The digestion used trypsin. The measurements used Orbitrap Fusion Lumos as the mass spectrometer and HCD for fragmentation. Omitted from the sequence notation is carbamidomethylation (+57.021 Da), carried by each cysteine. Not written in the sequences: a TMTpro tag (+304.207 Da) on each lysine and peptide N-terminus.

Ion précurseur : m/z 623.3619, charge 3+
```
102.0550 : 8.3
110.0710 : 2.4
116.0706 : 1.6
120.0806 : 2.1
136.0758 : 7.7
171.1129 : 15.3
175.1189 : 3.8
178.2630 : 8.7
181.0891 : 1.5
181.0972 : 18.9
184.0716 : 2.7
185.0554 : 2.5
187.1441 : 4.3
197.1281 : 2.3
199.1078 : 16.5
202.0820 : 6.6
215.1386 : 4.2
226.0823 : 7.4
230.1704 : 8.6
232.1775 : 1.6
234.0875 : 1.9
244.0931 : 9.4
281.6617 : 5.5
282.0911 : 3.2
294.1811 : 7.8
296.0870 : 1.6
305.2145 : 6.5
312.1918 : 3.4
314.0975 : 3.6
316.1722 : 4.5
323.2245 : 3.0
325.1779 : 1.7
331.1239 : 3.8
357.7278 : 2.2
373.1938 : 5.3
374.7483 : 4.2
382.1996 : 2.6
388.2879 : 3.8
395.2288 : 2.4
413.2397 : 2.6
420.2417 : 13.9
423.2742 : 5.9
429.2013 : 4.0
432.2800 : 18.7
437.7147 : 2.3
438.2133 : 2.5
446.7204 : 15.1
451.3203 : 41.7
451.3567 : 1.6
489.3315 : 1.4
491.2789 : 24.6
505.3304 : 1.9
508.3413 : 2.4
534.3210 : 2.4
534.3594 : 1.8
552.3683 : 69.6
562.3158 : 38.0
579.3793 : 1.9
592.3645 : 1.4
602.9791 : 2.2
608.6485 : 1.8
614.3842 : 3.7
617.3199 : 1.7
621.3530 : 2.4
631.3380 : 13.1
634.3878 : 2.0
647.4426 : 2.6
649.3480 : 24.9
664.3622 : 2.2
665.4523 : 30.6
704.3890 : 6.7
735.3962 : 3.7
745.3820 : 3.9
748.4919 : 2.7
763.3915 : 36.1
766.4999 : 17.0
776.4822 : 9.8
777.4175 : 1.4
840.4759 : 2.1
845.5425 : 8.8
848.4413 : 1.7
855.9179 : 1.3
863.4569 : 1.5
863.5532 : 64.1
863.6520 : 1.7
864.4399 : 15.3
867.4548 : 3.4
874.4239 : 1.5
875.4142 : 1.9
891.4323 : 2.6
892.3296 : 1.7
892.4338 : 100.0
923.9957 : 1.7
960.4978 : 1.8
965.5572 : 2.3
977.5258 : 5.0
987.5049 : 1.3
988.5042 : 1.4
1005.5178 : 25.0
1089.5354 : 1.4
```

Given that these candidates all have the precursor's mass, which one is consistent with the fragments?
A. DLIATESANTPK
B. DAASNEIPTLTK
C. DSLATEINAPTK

DAASNEIPTLTK, choice B. Matching b and y ions: 2 for A, 13 for B and 3 for C.

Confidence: almost certain, 99%
Interpreted peaks: [(102.0550, "imm E"), (171.1129, "internal-PT-CO"), (181.0972, "internal-PT-H2O"), (184.0716, "internal-SN-H2O"), (187.1441, "internal-TL-CO"), (197.1281, "internal-TL-H2O"), (199.1078, "internal-PT"), (202.0820, "internal-SN"), (215.1386, "internal-TL"), (226.0823, "internal-NE-H2O"), (244.0931, "internal-NE"), (294.1811, "internal-IPT-H2O"), (305.2145, "cleaved tag"), (312.1918, "internal-IPT"), (331.1239, "internal-SNE"), (374.7483, "y4-H2O++"), (413.2397, "internal-PTLT"), (420.2417, "b1+"), (423.2742, "y5-H2O++"), (432.2800, "y5++"), (451.3203, "y1+"), (491.2789, "b2+"), (534.3210, "a3+"), (534.3594, "y2-H2O+"), (552.3683, "y2+"), (562.3158, "b3+"), (621.3530, "a4+"), (631.3380, "b4-H2O+"), (647.4426, "y3-H2O+"), (649.3480, "b4+"), (665.4523, "y3+"), (735.3962, "a5+"), (745.3820, "b5-H2O+"), (748.4919, "y4-H2O+"), (763.3915, "b5+"), (766.4999, "y4+"), (845.5425, "y5-H2O+"), (863.5532, "y5+"), (864.4399, "a6+"), (874.4239, "b6-H2O+"), (875.4142, "b6-NH3+"), (892.4338, "b6+"), (977.5258, "a7+"), (987.5049, "b7-H2O+"), (988.5042, "b7-H2O+ isotope"), (1005.5178, "b7+")]